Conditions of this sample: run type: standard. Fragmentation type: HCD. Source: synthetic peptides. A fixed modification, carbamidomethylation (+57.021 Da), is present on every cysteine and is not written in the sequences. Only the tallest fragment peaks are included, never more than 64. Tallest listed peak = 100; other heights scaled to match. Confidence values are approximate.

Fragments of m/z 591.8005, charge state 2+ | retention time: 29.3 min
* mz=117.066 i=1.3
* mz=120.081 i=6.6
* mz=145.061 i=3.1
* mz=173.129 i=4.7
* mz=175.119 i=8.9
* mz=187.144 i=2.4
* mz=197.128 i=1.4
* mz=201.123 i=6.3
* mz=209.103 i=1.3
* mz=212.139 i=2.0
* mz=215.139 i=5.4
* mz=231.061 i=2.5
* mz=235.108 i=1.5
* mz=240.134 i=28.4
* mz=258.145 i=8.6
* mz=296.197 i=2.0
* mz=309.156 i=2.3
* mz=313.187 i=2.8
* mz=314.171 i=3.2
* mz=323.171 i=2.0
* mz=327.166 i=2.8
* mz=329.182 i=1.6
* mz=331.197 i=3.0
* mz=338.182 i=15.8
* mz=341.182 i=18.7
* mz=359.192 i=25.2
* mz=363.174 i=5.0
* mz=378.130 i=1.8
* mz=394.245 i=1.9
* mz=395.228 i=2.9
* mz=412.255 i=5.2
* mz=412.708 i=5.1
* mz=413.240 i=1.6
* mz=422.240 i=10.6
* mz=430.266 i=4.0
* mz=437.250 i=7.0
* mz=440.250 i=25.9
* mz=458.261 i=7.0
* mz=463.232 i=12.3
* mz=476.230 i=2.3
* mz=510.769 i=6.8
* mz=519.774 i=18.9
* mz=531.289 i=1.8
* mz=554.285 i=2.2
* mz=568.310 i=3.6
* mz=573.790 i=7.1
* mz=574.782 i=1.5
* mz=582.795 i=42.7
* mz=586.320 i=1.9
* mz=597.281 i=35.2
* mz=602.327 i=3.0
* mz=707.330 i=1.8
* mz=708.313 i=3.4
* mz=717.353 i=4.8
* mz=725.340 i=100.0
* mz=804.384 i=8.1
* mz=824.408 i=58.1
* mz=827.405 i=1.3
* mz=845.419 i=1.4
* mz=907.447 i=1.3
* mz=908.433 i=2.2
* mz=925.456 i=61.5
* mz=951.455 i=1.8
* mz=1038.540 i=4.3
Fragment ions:
- y1 +R, 175.12
- y2 +Y, 338.18
- y3 +V, 437.25
- y4 +C, 597.28
- y5 +Q, 725.34
- y5²⁺, 363.17
- y6 +V, 824.41
- y6²⁺, 412.71
- y7 +T, 925.46
- y7²⁺, 463.23
- y8 +L, 1038.54
- y8²⁺, 519.77
- b2 +GS, 145.06
- b3 +L, 258.15
- b4 +T, 359.19
- b5 +V, 458.26
- b6 +Q, 586.32
- b8 +CV, 845.42
- y5-NH3, 708.31
- y7-H2O, 907.45
- y7-NH3, 908.43
- y8-H2O²⁺, 510.77
- y9-H2O²⁺, 554.29
- b3-H2O, 240.13
- b4-H2O, 341.18
- b5-H2O, 440.25
- b6-H2O, 568.31
- b8-H2O, 827.41
- a2, 117.07
- a4, 331.20
- a5, 430.27
- p-H2O²⁺, 582.80
- SL-CO internal, 173.13
- LT-CO internal, 187.14
- LT-H2O internal, 197.13
- SL internal, 201.12
- LT internal, 215.14
- TVQ internal, 329.18
Best hit: GSLTVQCVYR
Estimated probability: 99%
Alternatives: none
Theoretical neutral mass: 1181.5863 Da; Precursor error: +0.1 ppm; Explained intensity: 87%; Bond coverage: 8 of 9; Order not shown by the fragments: G1-S2